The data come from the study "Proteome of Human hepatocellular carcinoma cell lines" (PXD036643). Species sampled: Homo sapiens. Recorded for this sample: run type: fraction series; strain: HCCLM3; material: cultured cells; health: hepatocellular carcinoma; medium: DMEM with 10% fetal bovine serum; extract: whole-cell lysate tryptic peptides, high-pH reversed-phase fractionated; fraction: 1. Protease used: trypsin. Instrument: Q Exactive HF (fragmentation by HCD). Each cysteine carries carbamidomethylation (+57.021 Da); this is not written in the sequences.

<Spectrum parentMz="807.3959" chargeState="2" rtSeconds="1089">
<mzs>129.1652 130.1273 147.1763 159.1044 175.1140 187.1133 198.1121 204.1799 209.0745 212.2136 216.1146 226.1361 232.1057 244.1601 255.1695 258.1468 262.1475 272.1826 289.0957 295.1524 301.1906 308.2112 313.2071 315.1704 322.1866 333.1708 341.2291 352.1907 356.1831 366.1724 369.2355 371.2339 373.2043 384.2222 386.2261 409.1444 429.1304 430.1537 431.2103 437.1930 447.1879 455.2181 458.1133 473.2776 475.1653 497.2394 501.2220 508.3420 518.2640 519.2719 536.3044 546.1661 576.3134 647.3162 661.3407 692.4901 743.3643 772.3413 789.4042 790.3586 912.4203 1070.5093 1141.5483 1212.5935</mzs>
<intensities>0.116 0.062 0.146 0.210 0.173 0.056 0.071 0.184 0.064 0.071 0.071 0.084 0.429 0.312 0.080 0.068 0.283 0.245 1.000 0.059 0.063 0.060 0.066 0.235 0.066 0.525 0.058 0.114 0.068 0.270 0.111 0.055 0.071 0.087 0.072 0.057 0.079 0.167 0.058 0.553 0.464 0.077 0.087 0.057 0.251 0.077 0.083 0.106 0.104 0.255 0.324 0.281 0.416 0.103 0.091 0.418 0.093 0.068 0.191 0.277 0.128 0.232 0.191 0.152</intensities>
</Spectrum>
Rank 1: AGTTAAAGTGGATEQPPR (probable, 90%)
Formula: C65H108N22O26
Calculated mass: 1612.7805 Da
Precursor error: -2.0 ppm
Intensity explained: 11%
Bonds covered: 7 of 17
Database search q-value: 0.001
Protein: U4/U6.U5 tri-snRNP-associated protein 1 (SART1, O43290)
Location: 14-31
Measured neutral mass: 1612.777 Da
Assignments: y1+ 175.1140 | y3-NH3+ 352.1907 | y3+ 369.2355 | b6-H2O+ 455.2181 | y16++ 743.3643 | y9+ 912.4203 | y11+ 1070.5093 | y12+ 1141.5483 | y13+ 1212.5935